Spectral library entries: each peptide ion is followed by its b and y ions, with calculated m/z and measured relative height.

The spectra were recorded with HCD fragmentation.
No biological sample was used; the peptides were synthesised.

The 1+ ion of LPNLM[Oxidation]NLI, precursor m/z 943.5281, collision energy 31
211.144 14 b2
325.187 100 b3
438.271 60 b4
506.264 11 y4
585.307 53 b5
699.349 75 b6
812.433 45 b7
830.444 38 y7

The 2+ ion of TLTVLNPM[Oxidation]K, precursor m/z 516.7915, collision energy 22
147.113 3 y1
215.139 48 b2
316.187 11 b3
391.201 10 y3
409.726 14 y7++
415.255 5 b4
466.268 2 y8++
505.244 18 y4
528.339 3 b5
618.328 30 y5
642.382 2 b6
717.396 19 y6
818.444 100 y7
886.470 2 b8

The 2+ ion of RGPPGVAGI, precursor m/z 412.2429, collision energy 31
132.102 52 y1
189.123 68 y2
214.130 3 b2
260.160 10 y3
282.666 3 b6++
311.183 2 b3
318.185 3 b7++
408.235 1 b4
465.257 67 b5
564.325 100 b6
635.362 63 b7
692.384 66 b8

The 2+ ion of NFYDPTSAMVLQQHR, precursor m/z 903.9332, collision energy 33
175.119 18 y1
262.119 44 b2
312.178 11 y2
425.182 18 b3
440.236 11 y3
535.282 4 y9++
540.209 4 b4
568.295 21 y4
585.806 3 y10++
634.332 40 y11++
681.379 24 y5
691.846 9 y12++
773.378 7 y13++
780.448 18 y6
911.488 22 y7
982.525 18 y8
1069.557 22 y9
1170.605 15 y10
1267.658 100 y11
1382.685 28 y12
1545.748 13 y13

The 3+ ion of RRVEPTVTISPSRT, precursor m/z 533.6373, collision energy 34
120.066 3 y1
157.108 5 b2++
206.643 3 b3++
230.629 6 y4++
271.164 100 b4++
274.145 3 y5++
319.690 5 b5++
363.199 3 y3
370.214 28 b6++
381.211 3 y7++
419.748 20 b7++
460.251 34 y4
470.272 41 b8++
526.814 22 b9++
541.320 5 b4
547.283 66 y5
570.330 28 b10++
660.367 31 y6
662.373 6 b12++
761.415 34 y7
838.489 2 b7
860.484 8 y8
961.531 2 y9
1058.584 17 y10

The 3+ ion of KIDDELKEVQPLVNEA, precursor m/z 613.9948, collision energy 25
219.098 10 y2
242.186 3 b2
333.140 23 y3
357.213 3 b3
432.209 3 y4
472.240 3 b4
486.256 1 b8++
535.790 9 b9++
599.819 76 b10++
601.283 4 b5
642.346 15 y6
648.346 14 b11++
704.888 90 b12++
714.367 17 b6
754.422 100 b13++
770.404 1 y7
811.443 85 b14++
842.462 2 b7
875.965 28 b15++
971.504 1 b8
1070.573 4 b9
1198.631 5 b10